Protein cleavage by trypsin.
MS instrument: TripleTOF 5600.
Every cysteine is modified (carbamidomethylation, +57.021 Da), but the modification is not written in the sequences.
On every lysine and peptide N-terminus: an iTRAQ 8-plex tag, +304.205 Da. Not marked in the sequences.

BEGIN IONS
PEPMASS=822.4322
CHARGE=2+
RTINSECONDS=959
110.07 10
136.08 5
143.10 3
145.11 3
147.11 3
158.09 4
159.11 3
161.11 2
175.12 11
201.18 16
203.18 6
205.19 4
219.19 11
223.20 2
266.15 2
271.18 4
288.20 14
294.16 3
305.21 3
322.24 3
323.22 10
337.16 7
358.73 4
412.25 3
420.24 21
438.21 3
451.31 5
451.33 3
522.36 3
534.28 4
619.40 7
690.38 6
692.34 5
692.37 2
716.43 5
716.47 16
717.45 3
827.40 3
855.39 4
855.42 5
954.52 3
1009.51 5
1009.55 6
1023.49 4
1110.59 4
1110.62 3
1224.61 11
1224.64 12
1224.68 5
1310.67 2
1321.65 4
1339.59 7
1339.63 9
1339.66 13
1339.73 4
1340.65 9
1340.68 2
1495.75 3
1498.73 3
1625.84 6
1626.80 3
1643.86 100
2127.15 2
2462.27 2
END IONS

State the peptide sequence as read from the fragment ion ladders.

Taking the precursor at m/z 822.4322 with its charge of 2+, we get a neutral mass of 1642.850 Da.

y-ion ladder, read starting at the C-terminus, from H2O plus a proton (19.018):
y1 175.12: +156.10 = R
y2 288.20: +113.08 = L/I
y ion 690.38: +402.18 = a gap (residues unknown)
y ion 1009.55: +319.17 = a gap that may be R + Y (this step gives no order)
y ion 1110.59: +101.04 = T
From the final y ion to the whole peptide (MH+): 533.27 = a gap that may be D + N, after taking off the terminal +304.21 (this step gives no order)

b ladder (N-terminus first), start = proton (1.007):
b1 420.24: +419.23 = D with the terminal +304.21
b2 534.28: +114.04 = N
b4 692.34: +158.06 = a gap that may be A + S, or G + T (this step gives no order)
b5 855.42: +163.08 = Y

From b 692.34, y 1009.55 and the neutral mass: 57.03 = G
From b 855.42, y 690.38 and the neutral mass: 99.06 = V

The steps fix DNTGYV(402.18 Da)LR, where a mass stands for residues that they leave open. L = Leu or Ile.

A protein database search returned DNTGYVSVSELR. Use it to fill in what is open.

The gap of 402.18 is SVSE, calculated 402.175.
Its calculated mass is 1642.847 Da, and the precursor gives 1642.850.

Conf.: confident, 99%
Assigned peaks: 136.08: imm. Y; 158.09: y1-NH3; 175.12: y1; 271.18: y2-NH3; 288.20: y2; 420.24: b1; 534.28: b2; 690.38: y6; 692.34: b4; 855.42: b5; 1009.55: y9; 1023.49: b7-H2O; 1110.59: y10; 1224.61: y11; 1339.63: b10-NH3; 1643.86: p